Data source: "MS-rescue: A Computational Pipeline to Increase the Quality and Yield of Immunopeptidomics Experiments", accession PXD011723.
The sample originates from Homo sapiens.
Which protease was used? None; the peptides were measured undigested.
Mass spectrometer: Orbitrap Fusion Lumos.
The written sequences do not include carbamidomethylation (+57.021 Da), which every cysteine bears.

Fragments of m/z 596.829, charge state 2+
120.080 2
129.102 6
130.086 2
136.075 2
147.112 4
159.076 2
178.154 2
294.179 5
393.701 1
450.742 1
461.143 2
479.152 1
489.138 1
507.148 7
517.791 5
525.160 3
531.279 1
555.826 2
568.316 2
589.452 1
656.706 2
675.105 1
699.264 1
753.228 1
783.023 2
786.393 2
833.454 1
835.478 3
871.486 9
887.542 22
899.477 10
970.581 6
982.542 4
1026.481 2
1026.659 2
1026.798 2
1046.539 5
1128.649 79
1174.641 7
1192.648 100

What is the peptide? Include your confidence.
GTM[+15.9949]PLRNIFK (very high)

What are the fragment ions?
imm F: 120.08
y1-H2O: 129.10
y1-NH3: 130.09
y1: 147.11
b2: 159.08
y2: 294.18
b7++: 393.70
y8++: 517.79
y9++: 568.32
b7: 786.39
b8-CH4SO: 835.48
y7: 887.54
b8: 899.48
y8-CH4SO: 970.58
b9-CH4SO: 982.54
b9: 1046.54
prec: 1192.65

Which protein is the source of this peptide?
Very-long-chain enoyl-CoA reductase (TECR, Q9NZ01), residues 154 to 163.

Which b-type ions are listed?
b2, b7, b8 and b9.